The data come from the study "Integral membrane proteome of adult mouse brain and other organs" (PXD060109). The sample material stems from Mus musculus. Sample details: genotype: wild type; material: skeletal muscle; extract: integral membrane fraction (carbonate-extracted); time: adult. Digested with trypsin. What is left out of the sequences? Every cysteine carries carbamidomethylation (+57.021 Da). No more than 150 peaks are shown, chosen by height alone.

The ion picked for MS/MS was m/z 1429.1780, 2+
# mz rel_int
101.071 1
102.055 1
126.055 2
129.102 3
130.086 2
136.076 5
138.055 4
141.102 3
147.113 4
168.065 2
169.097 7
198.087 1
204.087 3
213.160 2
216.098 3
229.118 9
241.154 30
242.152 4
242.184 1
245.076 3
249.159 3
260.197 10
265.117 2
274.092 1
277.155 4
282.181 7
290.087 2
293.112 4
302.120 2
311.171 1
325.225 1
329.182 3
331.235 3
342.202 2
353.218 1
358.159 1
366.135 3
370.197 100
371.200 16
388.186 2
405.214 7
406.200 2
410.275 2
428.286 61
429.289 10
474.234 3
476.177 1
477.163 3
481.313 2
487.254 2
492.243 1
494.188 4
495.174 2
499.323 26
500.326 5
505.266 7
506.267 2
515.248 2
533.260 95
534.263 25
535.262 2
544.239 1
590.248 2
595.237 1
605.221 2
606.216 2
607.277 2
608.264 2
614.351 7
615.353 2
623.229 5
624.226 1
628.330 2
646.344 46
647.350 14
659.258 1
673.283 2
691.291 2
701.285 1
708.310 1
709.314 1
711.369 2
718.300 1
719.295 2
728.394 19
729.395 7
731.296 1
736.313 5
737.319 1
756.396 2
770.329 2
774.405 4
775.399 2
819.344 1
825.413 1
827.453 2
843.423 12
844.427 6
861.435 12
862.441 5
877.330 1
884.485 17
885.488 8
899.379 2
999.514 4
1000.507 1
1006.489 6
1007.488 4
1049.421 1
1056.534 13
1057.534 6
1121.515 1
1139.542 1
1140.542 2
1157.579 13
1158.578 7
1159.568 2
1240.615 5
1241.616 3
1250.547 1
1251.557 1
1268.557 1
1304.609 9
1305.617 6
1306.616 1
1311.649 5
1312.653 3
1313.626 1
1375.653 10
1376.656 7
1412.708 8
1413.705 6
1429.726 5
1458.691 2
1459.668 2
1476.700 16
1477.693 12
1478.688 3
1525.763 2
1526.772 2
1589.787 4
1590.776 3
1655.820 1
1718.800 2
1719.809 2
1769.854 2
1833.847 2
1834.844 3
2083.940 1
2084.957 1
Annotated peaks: 101.071 is imm. Q, 102.055 is imm. E, 129.102 is y1-18, 130.086 is y1-17, 136.076 is imm. Y, 141.102 is internal AP-28, 147.113 is y1, 169.097 is internal AP, 198.087 is internal QS-18, 213.160 is a2, 216.098 is internal QS, 229.118 is internal VE, 241.154 is b2, 242.184 is y2-18, 245.076 is internal DE, 249.159 is internal YL-28, 260.197 is y2, 265.117 is internal EY-28, 277.155 is internal YL, 282.181 is internal PAL, 293.112 is internal EY, 311.171 is internal LQS-18, 329.182 is internal LQS, 331.235 is y3, 342.202 is a3, 353.218 is internal APAL, 358.159 is internal DEI, 370.197 is b3, 371.200 is b3 iso1, 388.186 is internal EYL-18, 405.214 is internal YLQ, 406.200 is internal EYL, 410.275 is y4-18, 428.286 is y4, 429.289 is y4 iso1, 492.243 is internal YLQS, 494.188 is internal QSYD, 495.174 is internal SYDE, 499.323 is y5, 500.326 is y5 iso1, 505.266 is a4, 506.267 is a4 iso1, 515.248 is b4-18, 533.260 is b4, 534.263 is b4 iso1, 535.262 is b4 iso2, 614.351 is y6, 615.353 is y6 iso1, 628.330 is b5-18, 646.344 is b5, 647.350 is b5 iso1, 711.369 is y7-17, 728.394 is y7, 729.395 is y7 iso1, 756.396 is b6-18, 774.405 is b6, 843.423 is b7-18, 844.427 is b7-18 iso1, 861.435 is b7, 862.441 is b7 iso1, 884.485 is y9, 885.488 is y9 iso1, 999.514 is y10, 1006.489 is b8-18, 1007.488 is b8-18 iso1, 1056.534 is y11, 1057.534 is y11 iso1, 1121.515 is b9-18, 1140.542 is y12-17, 1157.579 is y12, 1158.578 is y12 iso1, 1240.615 is y13-64, 1241.616 is y13-64 iso1, 1250.547 is b10-18, 1251.557 is b10-18 iso1, 1268.557 is b10, 1304.609 is y13, 1305.617 is y13 iso1, 1306.616 is y13 iso2, 1311.649 is y14-64, 1312.653 is y14-64 iso1, 1375.653 is y14, 1376.656 is y14 iso1, 1412.708 is y15-64, 1413.705 is y15-64 iso1, 1458.691 is y15-18, 1459.668 is y15-17, 1476.700 is y15, 1477.693 is y15 iso1, 1478.688 is y15 iso2, 1589.787 is y16, 1769.854 is y18-64, 1833.847 is y18, 1834.844 is y18 iso1, 2083.940 is y20, 2084.957 is y20 iso1
Top hit: [Formyl]-IVEYLQSYDEITAM[Oxidation]TGDGVNDAPALK, probability 0.90
Modified residues: formylation on the N-terminus and oxidation on M14
Theoretical neutral mass: 2856.3375 Da
Cleavages seen: 22 of 25
Organism: Mus musculus